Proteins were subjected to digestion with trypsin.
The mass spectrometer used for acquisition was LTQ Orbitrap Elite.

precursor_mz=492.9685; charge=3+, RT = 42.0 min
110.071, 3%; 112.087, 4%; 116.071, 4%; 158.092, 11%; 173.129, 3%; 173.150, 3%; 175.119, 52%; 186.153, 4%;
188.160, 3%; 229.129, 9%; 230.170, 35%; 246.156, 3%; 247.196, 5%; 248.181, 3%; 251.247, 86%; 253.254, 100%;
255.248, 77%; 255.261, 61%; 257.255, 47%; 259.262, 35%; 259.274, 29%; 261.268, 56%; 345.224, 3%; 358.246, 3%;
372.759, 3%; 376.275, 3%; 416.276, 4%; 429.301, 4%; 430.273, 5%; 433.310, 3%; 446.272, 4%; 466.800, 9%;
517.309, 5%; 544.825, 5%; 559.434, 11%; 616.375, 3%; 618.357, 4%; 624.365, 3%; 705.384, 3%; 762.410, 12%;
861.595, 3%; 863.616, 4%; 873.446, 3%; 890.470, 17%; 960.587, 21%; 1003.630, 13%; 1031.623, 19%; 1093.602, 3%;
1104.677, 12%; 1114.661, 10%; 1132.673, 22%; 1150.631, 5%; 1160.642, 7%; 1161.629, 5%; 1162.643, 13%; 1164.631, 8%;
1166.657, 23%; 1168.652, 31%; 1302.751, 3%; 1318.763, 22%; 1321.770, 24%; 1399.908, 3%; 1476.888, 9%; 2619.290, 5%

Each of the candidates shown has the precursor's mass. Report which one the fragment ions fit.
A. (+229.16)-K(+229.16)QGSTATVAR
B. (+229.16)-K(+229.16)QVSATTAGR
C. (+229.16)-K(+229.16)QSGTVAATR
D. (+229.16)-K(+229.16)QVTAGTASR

(+229.16)-K(+229.16)QGSTATVAR (A).

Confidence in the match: firm
Assignments: 112.09 (immonium R-17) | 158.09 (y1-17) | 175.12 (y1) | 229.13 (y2-17) | 230.17 (tag ion) | 246.16 (y2) | 345.22 (y3) | 358.25 (b2^2+) | 430.27 (b4^2+) | 446.27 (y4) | 517.31 (y5) | 559.43 (a1) | 616.38 (b8^2+) | 618.36 (y6) | 705.38 (y7) | 762.41 (y8) | 873.45 (y9-17) | 890.47 (y9) | 960.59 (b5) | 1003.63 (a6) | 1031.62 (b6) | 1104.68 (a7) | 1114.66 (b7-18) | 1132.67 (b7) | 1476.89 (p)